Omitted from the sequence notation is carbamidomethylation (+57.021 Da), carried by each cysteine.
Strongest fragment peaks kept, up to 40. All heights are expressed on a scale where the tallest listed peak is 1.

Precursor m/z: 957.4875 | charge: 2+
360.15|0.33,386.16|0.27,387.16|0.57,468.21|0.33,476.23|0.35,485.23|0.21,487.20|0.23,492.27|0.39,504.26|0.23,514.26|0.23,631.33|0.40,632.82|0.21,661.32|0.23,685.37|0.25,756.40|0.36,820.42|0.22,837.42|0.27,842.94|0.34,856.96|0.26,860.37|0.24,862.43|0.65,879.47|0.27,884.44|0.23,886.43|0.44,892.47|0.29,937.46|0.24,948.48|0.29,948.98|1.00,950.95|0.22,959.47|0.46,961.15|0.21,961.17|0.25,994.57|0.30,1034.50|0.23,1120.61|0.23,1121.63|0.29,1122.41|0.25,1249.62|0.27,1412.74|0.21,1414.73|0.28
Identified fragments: y7 (879.47) | y10 (1120.61) | y15^2 (856.96) | b16^2 (884.44) | b4-H2O (386.16) | b5-H2O (485.23) | parent-H2O^2 (948.48) | parent-NH3^2 (948.98)
Proposed sequence: NSTTVQYAGLLHHLTMK - 0.55
Measured neutral mass: 1912.960 Da

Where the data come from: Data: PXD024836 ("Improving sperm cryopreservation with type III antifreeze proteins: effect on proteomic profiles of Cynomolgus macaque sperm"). Protein cleavage by trypsin. Instrument | timsTOF Pro.